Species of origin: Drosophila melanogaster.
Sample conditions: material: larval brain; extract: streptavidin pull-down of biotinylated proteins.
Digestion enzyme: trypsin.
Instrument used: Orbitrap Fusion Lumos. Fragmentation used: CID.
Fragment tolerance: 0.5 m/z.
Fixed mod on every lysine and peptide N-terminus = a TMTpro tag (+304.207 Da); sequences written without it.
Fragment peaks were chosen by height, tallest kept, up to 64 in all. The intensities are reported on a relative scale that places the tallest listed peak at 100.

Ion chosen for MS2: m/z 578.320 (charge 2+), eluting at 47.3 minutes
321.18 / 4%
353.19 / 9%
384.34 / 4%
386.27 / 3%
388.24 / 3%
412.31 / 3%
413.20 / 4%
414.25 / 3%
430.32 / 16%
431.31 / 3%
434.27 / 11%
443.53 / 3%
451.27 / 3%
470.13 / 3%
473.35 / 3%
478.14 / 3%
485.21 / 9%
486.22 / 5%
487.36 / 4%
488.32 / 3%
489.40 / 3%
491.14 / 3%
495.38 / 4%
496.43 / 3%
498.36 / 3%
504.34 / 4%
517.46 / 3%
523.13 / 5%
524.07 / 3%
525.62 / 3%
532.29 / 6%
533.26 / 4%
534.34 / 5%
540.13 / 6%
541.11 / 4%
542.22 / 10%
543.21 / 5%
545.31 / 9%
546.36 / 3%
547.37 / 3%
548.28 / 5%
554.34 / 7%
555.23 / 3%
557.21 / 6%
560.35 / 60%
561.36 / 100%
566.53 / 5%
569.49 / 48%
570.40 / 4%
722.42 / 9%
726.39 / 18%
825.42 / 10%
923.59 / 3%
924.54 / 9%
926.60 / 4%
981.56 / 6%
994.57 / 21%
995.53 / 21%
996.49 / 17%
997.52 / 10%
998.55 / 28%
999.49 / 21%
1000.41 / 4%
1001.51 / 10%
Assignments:
ion	m/z
y4	430.32
y6 +YE	722.42
b1 +E	434.27
b3 +YE	726.39
b4 +V	825.42
b5 +V	924.54
b6 +G	981.56
y4-H2O	412.31
precursor-H2O²⁺	569.49
y4 13C	431.31
Assignment: EYEVVGR, probability 90%
Calculated mass: 1154.6256 Da; Share of listed intensity explained: 22%; Backbone bonds with an ion: 5 of 6; Organism: Drosophila melanogaster; Stretches of unproven order: Y2-E3